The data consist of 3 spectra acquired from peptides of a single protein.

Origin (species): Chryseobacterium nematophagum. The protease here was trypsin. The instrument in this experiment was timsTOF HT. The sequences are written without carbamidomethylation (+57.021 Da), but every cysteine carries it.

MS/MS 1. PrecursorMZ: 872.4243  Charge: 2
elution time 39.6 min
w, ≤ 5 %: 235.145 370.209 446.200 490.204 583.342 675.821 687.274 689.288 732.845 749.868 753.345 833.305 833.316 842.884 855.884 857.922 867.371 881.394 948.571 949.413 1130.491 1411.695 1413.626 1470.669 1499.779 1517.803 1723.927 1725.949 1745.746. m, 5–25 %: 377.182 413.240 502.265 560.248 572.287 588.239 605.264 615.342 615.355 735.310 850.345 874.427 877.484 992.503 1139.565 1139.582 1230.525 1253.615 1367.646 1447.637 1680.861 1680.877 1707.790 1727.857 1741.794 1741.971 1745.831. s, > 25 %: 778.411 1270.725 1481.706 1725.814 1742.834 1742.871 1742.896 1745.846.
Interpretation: YVNNNFDVYINGSPK (99%)
Assignments:
* 235.145 = a2+
* 370.209 = y4-H2O+
* 377.182 = b3+
* 490.204 = int(NNNF)
* 502.265 = y5+
* 588.239 = b5-NH3+
* 605.264 = b5+
* 615.342 = y6+
* 675.821 = y12-NH3++
* 732.845 = y13-NH3++
* 735.310 = b6-NH3+
* 778.411 = y7+
* 850.345 = b7-NH3+
* 867.371 = b7+
* 877.484 = y8+
* 949.413 = b8-NH3+
* 992.503 = y9+
* 1139.565 = y10+
* 1253.615 = y11+
* 1367.646 = y12+
* 1413.626 = b12+
* 1481.706 = y13+

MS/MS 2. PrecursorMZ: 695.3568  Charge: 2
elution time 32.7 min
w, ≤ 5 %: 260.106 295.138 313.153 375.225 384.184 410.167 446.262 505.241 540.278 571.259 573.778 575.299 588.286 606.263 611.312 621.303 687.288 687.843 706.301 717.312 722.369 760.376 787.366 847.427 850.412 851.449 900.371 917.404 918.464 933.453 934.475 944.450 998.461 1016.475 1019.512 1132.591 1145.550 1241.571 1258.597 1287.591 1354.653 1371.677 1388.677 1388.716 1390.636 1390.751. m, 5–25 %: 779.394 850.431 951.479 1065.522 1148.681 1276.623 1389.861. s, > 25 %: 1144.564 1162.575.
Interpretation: INPNTAGFEAEVK (99%)
Assignments:
* 295.138 = int(PNT-H2O)
* 313.153 = int(PNT)
* 375.225 = y3+
* 446.262 = y4+
* 540.278 = b5+
* 575.299 = y5+
* 611.312 = b6+
* 722.369 = y6+
* 779.394 = y7+
* 850.431 = y8+
* 944.450 = b9+
* 951.479 = y9+
* 998.461 = b10-NH3+
* 1065.522 = y10+
* 1144.564 = y11-H2O+
* 1145.550 = y11-NH3+
* 1162.575 = y11+
* 1258.597 = y12-H2O+
* 1276.623 = y12+
Further peaks fit a co-eluting peptide: CVLTANQLTDTR, 2+, precursor 696.35. Ions: b2+ 260.106, y7+ 847.427, y8+ 918.464, y9+ 1019.512, y10+ 1132.591

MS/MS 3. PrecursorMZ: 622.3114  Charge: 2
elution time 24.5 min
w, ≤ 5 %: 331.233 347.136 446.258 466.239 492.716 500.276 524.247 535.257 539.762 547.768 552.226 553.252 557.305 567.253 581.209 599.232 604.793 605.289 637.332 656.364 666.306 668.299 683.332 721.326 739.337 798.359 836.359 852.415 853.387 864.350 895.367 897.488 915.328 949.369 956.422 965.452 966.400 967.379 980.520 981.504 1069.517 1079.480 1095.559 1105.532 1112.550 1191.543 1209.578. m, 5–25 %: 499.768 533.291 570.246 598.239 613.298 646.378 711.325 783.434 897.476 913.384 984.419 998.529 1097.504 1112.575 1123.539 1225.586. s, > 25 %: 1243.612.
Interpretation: MNTNHISDAIK (99%)
Assignments:
* 331.233 = y3+
* 347.136 = b3+
* 446.258 = y4+
* 466.239 = int(TNHI)
* 492.716 = b9++
* 499.768 = y9++
* 533.291 = y5+
* 570.246 = a5+
* 581.209 = b5-NH3+
* 598.239 = b5+
* 613.298 = prec-H2O++
* 646.378 = y6+
* 683.332 = a6+
* 711.325 = b6+
* 783.434 = y7+
* 798.359 = b7+
* 895.367 = b8-H2O+
* 897.476 = y8+
* 913.384 = b8+
* 956.422 = a9+
* 966.400 = b9-H2O+
* 967.379 = b9-NH3+
* 980.520 = y9-H2O+
* 981.504 = y9-NH3+
* 984.419 = b9+
* 998.529 = y9+
* 1079.480 = b10-H2O+
* 1095.559 = y10-NH3+
* 1097.504 = b10+
* 1112.575 = y10+
* 1243.612 = prec+

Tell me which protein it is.
M penetrans family 1 protein (D1631_02170, A0A3M7TBQ2).

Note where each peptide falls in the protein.
MNTNHISDAIK (54-64), INPNTAGFEAEVK (65-77), YVNNNFDVYINGSPK (79-93).

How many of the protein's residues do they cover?
Coverage by residue: 39 of 164 (24%).